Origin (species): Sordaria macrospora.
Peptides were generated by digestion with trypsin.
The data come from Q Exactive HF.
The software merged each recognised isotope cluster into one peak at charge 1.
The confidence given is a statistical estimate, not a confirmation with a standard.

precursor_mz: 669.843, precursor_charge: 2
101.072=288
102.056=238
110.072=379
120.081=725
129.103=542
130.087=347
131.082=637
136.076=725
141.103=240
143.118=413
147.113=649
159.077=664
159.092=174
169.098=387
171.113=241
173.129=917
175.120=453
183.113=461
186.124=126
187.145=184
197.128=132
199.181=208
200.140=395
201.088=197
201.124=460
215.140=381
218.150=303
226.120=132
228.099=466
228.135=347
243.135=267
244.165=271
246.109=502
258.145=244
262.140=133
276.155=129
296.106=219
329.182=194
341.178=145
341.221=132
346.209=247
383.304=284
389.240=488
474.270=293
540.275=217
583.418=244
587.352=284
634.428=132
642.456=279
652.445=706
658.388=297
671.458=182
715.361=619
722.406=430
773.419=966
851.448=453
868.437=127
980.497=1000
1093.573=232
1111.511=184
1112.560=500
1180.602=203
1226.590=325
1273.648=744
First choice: SASLEEYGILEK
Certainty: secure
Elemental formula: C59H95N13O22; Monoisotopic mass: 1337.6715 Da; Share of listed intensity explained: 34%; Protein match: COP9 signalosome complex subunit 4 (SMACR_00307, A0A8S9A4J9); Residues: 270-281; Organism: Sordaria macrospora; Precursor neutral mass: 1337.671 Da; Stretches of unproven order: S1-A2, Y7-I9
Annotation:
102.056: immonium E
129.103: y_1-H2O
130.087: y_1-NH3
131.082: a_2
136.076: immonium Y
147.113: y_1
159.077: b_2
228.099: b_3-H2O
246.109: b_3
258.145: y_2-H2O
276.155: y_2
341.178: b_4-H2O
389.240: y_3
722.406: y_6
851.448: y_7
980.497: y_8
1093.573: y_9
1180.602: y_10